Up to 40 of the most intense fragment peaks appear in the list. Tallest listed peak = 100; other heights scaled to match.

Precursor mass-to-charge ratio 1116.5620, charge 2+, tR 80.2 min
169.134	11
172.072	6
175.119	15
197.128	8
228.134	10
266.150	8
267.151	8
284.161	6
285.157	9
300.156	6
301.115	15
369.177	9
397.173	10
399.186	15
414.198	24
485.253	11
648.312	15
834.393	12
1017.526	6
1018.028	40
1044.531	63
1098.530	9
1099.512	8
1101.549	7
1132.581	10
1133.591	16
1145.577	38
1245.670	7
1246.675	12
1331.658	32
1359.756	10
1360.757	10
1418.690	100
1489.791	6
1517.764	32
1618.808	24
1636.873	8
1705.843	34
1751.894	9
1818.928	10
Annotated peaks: 1418.690 = y10+ | 1044.531 = y7+ | 1145.577 = y8+ | 1705.843 = y13+ | 1331.658 = y9+ | 1517.764 = y11+ | 414.198 = b4+ | 1618.808 = y12+ | 301.115 = internal NGE | 648.312 = y4+ | 175.119 = y1+ | 834.393 = y5+ | 485.253 = y3+ | 1818.928 = y14+ | 397.173 = b4-NH3+ | 228.134 = b2+ | 285.157 = b3+ | 300.156 = internal GEL | 172.072 = internal NG
Likeliest peptide: INGELSTVSWTPIWYFYR, 99%
Mass error: +1.9 ppm; Explained intensity: 68%; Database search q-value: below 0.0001; Order not fixed by the main ion series: I1-N2, P12-I13, F16-Y17

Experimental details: The sample was taken from Maribacter sp. MAR_2009_72. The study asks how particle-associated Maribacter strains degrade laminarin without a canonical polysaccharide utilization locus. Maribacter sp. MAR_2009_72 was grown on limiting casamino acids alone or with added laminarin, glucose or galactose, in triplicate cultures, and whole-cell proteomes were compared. Recorded for this sample: strain: MAR_2009_72 (DSM 29384); material: cells; medium: HaHa_100V with 0.3 g/L casamino acids; treatment: galactose; dose: 2 g/L; time: harvest at OD600 0.25. enzyme=trypsin. For these measurements the instrument was Q Exactive HF and fragmentation was done by HCD.